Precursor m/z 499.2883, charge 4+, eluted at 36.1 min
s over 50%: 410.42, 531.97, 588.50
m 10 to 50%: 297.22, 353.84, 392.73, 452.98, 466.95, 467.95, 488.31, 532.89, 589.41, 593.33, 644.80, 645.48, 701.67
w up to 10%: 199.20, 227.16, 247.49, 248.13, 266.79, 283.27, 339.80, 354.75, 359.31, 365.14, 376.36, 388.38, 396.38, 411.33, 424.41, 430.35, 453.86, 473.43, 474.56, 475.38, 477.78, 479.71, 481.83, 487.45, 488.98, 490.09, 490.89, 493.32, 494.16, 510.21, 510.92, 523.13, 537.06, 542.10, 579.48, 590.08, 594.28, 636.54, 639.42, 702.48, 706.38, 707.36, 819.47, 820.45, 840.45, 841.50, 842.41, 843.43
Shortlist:
1. ARHEVLLISAEQDK(+229.16)R [0.99]
Molecular formula: C83[13C]4H149N26[15N]O26
Theoretical neutral mass: 1993.1272 Da
Matched intensity: 68%
Cleavages seen: 6 of 14
Species: Homo sapiens
Precursor neutral mass: 1993.124 Da
Peak labels: 266.79: y2++, 297.22: b5++, 353.84: b6++, 392.73: y8+++, 410.42: b7++, 452.98: y5++, 466.95: b8++, 488.31: y6++ or b13+++, 531.97: y7++, 588.50: y8++, 593.33: b5, 644.80: y9++, 701.67: y10++, 706.38: b6, 819.47: b7, 820.45: b7 isotope

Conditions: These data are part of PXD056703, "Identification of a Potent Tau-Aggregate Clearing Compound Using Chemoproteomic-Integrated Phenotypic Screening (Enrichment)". Sample origin: Homo sapiens. Conditions of this sample: strain: SH-SY5Y; material: cell lysate; extract: streptavidin enrichment of probe-labelled proteins. Digestion: trypsin. MS instrument: Orbitrap Fusion Lumos | fragmentation: CID. Fragment masses are of low resolution, good to about 0.5 m/z.